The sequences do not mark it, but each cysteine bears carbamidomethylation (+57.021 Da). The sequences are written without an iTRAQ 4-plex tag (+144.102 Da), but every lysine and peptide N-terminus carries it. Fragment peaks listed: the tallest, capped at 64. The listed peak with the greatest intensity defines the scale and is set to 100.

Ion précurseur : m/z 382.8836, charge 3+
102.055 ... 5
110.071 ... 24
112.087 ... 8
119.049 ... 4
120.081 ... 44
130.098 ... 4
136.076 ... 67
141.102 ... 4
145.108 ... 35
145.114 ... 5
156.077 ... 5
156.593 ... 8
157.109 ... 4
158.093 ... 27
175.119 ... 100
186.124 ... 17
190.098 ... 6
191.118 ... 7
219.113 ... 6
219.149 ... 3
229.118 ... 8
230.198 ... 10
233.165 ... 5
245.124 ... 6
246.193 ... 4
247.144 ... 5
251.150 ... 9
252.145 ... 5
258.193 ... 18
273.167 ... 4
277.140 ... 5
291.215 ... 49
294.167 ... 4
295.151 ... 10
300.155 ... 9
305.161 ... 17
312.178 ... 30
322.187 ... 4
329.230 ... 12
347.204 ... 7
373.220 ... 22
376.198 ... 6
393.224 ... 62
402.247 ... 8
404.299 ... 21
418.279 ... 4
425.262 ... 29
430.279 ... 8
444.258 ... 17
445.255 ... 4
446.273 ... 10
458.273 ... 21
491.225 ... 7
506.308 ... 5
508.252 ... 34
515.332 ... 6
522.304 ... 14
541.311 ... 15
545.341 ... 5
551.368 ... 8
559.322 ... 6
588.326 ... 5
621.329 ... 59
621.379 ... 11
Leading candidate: LAETYLHR
Assignment confidence: confident, 99%
Mods: only the fixed ones
Monoisotopic mass: 1145.6315 Da
Mass error: -2.2 ppm
Matched intensity: 45%
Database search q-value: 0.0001
Stretches of unproven order: none
Matched peaks: 102.055 [E immonium], 110.071 [H immonium], 112.087 [R-17 immonium], 136.076 [Y immonium], 145.108 [cleaved tag], 156.593 [y2^2+], 157.109 [y1-18], 158.093 [y1-17], 175.119 [y1], 230.198 [a1], 258.193 [b1], 294.167 [y2-18], 295.151 [y2-17], 312.178 [y2], 329.230 [b2], 425.262 [y3], 430.279 [a3], 458.273 [b3], 541.311 [b4-18], 559.322 [b4], 588.326 [y4]

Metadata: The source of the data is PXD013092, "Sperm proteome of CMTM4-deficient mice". Sample species: Mus musculus. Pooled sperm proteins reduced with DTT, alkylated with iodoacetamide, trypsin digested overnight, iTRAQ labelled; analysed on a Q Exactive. Recorded for this sample: material: sperm; itraq mix: Cmtm4 knockout and wild type. The digestion used trypsin. Which instrument? Q Exactive.